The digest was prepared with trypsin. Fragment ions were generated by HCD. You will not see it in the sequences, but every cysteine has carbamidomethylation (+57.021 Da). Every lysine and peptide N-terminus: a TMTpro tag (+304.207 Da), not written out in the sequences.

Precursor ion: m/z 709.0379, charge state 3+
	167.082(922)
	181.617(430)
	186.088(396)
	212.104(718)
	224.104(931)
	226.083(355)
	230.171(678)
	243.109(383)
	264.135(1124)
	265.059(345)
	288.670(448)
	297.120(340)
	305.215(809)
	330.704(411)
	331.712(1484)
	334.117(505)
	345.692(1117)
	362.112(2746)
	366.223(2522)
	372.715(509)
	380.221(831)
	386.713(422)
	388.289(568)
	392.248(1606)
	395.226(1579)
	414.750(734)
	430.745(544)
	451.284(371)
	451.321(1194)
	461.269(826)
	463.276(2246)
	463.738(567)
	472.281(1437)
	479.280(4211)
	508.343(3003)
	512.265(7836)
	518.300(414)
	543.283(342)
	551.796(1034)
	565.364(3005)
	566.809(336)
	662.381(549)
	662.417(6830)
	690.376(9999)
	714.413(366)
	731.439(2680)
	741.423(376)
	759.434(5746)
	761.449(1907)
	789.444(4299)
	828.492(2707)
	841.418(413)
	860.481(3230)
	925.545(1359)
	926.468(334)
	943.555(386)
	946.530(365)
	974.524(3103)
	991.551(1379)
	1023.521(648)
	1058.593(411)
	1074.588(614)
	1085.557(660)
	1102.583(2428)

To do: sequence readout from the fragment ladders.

Taking the precursor at m/z 709.0379 with its charge of 3+, we get a neutral mass of 2124.092 Da.

y ions, from the C-terminus, starting at water plus a proton (19.018):
y1 451.321: +432.303 = K(+304.21)
y2 508.343: +57.022 = G
y3 565.364: +57.021 = G
y4 662.417: +97.053 = P
y? 926.468: +264.051 = a stretch that the mass alone does not identify
y? 1023.521: +97.053 = P
MH+ minus the last y ion: 1101.58 = a stretch that the mass alone does not identify

b ions: N-terminus first, starting mass one proton (1.007):
b1 392.248: +391.241 = S with the terminal +304.21
b2 479.280: +87.032 = S
b4 690.376: +211.096 = possibly N + P
b5 789.444: +99.068 = V
b6 860.481: +71.037 = A
b7 974.524: +114.043 = N
b8 1102.583: +128.059 = Q

From these steps alone: SS[211.096]VANQP[264.051]PGGK.

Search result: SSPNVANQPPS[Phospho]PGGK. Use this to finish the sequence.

Gap 211.096 -> PN (211.096)
Gap 264.051 -> PS[Phospho] (264.051)
Its calculated mass is 2124.086 Da, and the precursor gives 2124.092.

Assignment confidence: high
Peak labels:
186.088: internal AN
212.104: internal PN
243.109: internal NQ
265.059: internal PS[Phospho]
305.215: cleaved tag
331.712: y4++
362.112: internal PPS[Phospho]
366.223: y5-H3PO4++
392.248: b1+
414.750: y6-H3PO4++
451.284: a2+
451.321: y1+
461.269: b2-H2O+
463.276: y7-H3PO4++
463.738: y6++
479.280: b2+
508.343: y2+
512.265: y7++
565.364: y3+
662.381: a4+
662.417: y4+
690.376: b4+
731.439: y5-H3PO4+
761.449: a5+
789.444: b5+
828.492: y6-H3PO4+
860.481: b6+
925.545: y7-H3PO4+
926.468: y6+
946.530: a7+
974.524: b7+
1023.521: y7+
1074.588: a8+
1085.557: b8-NH3+
1102.583: b8+